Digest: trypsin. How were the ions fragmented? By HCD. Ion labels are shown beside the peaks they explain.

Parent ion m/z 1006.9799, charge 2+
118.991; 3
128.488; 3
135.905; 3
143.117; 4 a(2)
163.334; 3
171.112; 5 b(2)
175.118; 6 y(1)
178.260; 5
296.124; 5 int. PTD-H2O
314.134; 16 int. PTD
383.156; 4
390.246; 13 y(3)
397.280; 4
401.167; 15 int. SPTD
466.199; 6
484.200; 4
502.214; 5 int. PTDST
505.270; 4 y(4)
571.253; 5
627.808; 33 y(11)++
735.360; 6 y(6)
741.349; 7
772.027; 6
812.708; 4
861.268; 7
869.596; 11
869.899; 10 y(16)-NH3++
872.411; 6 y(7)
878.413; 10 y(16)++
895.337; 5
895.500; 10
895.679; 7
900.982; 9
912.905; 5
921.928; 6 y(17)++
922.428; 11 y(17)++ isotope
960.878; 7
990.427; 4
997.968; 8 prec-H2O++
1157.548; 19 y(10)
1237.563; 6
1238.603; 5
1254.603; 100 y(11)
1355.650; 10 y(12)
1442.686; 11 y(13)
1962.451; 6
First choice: AVSPTDSTPPSTHTEDSKR, probability 0.99
Modified residues: none
Calculated mass: 2011.9447 Da
Share of listed intensity explained: 69%
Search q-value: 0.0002
Measured neutral mass: 2011.945 Da
Residues whose order the peaks leave open: A1-V2, P4-D6, P10-T12, T14-E15, S17-K18